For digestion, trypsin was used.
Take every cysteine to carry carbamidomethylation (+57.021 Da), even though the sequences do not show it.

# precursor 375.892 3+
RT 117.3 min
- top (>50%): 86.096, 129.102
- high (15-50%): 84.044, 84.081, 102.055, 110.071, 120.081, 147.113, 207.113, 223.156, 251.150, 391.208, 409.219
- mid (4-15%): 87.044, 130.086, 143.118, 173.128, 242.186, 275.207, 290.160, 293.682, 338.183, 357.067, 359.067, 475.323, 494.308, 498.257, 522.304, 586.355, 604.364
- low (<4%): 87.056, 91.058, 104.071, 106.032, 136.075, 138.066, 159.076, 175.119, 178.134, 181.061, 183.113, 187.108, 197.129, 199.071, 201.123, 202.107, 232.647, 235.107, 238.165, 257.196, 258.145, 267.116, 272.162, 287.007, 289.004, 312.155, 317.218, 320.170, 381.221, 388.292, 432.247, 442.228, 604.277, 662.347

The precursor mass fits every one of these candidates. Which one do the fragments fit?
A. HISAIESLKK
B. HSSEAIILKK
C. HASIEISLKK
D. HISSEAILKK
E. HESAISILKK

Best fit: A

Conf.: 99%
Fragment matches: 86.096 is imm(L/I); 129.102 is y1-18; 409.219 is b4; 110.071 is imm(H); 84.081 is imm(K-17); 251.150 is b2; 102.055 is imm(E); 147.113 is y1; 391.208 is b4-18; 223.156 is a2; 84.044 is imm(E-18); 130.086 is y1-17; 475.323 is y4; 275.207 is y2; 604.364 is y5; 586.355 is y5-18; 522.304 is b5; 293.682 is y5-18^2; 338.183 is b3; 242.186 is int(LK); 494.308 is a5; 173.128 is int(IS-28); 320.170 is b3-18; 159.076 is int(SA); 238.165 is y4^2; 183.113 is int(IS-18); 381.221 is a4; 388.292 is y3; 201.123 is int(IS); 257.196 is y2-18; 272.162 is int(ISA)